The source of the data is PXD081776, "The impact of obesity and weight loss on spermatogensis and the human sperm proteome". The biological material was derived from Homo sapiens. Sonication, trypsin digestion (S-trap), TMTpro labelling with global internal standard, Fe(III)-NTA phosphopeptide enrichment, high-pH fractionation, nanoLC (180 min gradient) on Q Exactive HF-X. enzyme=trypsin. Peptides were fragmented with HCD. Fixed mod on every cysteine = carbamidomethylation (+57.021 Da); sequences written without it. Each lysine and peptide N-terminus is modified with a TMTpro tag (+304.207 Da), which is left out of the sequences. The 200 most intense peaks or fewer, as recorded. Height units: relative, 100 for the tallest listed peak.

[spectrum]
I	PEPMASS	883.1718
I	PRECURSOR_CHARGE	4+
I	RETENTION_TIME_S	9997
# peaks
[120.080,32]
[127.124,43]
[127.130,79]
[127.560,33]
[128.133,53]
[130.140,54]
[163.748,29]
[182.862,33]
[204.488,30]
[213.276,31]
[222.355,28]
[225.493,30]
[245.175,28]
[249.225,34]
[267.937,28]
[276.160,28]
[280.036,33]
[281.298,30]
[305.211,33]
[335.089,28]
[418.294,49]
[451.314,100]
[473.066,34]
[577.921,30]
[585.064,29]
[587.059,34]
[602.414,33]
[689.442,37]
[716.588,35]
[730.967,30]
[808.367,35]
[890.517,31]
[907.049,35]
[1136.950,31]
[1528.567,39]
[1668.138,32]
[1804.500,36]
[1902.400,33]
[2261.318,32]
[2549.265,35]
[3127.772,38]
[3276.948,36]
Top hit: ILASS[+79.9663]CCSSNILGSVNVCGFEPDQVK (prob. 0.30); ILASSCCS[+79.9663]SNILGSVNVCGFEPDQVK (prob. 0.10); ILASSCCSS[+79.9663]NILGSVNVCGFEPDQVK (prob. 0.10); ILASSCCSSNILGS[+79.9663]VNVCGFEPDQVK (prob. 0.05); other (prob. 0.45)
The site of the modification is ambiguous.
Neutral mass: 3528.658 Da
Ions assigned, assuming the first: 451.314 (y1); 127.130 (reporter ion); 130.140 (reporter ion); 128.133 (reporter ion); 418.294 (b1); 127.124 (reporter ion); 689.442 (b4); 305.211 (tag ion); 602.414 (b3); 120.080 (Imm-F); 890.517 (y5)